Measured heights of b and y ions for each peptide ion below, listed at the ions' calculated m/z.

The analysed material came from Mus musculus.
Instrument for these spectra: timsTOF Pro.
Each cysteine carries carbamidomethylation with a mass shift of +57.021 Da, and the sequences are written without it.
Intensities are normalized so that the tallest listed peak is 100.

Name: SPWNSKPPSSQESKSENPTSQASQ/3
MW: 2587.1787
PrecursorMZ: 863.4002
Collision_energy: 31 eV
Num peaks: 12
305.1456 72 y3
371.1714 94 b3
433.2041 81 y4
520.2361 58 y5
632.2942 74 y12(2+)
663.3097 69 b12(2+)
700.3413 78 b6
706.8257 100 b13(2+)
718.3366 60 y7
935.9319 99 b17(2+)
984.4583 64 b18(2+)
1034.9822 63 b19(2+)

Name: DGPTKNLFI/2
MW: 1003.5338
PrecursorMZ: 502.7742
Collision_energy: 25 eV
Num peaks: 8
371.1561 27 b4
499.2511 21 b5
613.2940 18 b6
634.3923 27 y5
726.3781 100 b7
735.4399 17 y6
832.4927 13 y7
873.4465 44 b8

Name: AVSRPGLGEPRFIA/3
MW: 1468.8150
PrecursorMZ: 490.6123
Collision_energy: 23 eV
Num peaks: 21
395.2163 15 y7(2+)
414.2459 13 b4
434.2378 27 b9(2+)
451.7584 16 y8(2+)
506.3085 3 y4
511.2987 7 b5
560.8147 16 b11(2+)
568.3202 13 b6
603.3613 36 y5
606.8460 18 y11(2+)
634.3489 14 b12(2+)
650.3621 100 y12(2+)
681.4042 9 b7
690.8910 21 b13(2+)
699.8962 15 y13(2+)
732.4039 5 y6
738.4257 26 b8
789.4254 23 y7
867.4683 6 b9
959.5309 13 y9
1056.5836 11 y10

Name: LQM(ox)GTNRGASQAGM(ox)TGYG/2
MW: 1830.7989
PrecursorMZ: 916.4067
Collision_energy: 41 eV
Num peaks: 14
389.1853 85 b3
397.1718 67 y4
544.2072 56 y5
547.2545 52 b5
601.2286 95 y6
661.2974 59 b6
672.2657 100 y7
800.3243 35 y8
817.3985 81 b7
887.3564 65 y9
945.4571 96 b9
958.3935 49 y10
1015.4149 81 y11
1032.4891 65 b10

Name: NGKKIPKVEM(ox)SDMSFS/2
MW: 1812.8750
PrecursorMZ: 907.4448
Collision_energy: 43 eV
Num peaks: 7
300.1666 42 b3
428.2616 25 b4
471.1908 70 y4
541.3456 100 b5
673.2498 19 y6
820.2852 56 y7
865.5618 58 b8

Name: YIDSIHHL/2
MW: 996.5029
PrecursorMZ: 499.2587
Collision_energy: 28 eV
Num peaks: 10
392.1816 25 b3
406.2197 28 y3
479.2137 18 b4
519.3038 23 y4
592.2977 3 b5
606.3358 51 y5
721.3628 100 y6
729.3566 16 b6
834.4468 48 y7
866.4155 11 b7

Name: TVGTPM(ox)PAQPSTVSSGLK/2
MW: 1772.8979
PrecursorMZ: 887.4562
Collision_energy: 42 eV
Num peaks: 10
359.1925 15 b4
404.2504 40 y4
491.2824 45 y5
590.3508 33 y6
603.2807 42 b6
691.3985 17 y7
771.3705 100 b8
875.4833 21 y9
899.4291 40 b9
1003.5419 6 y10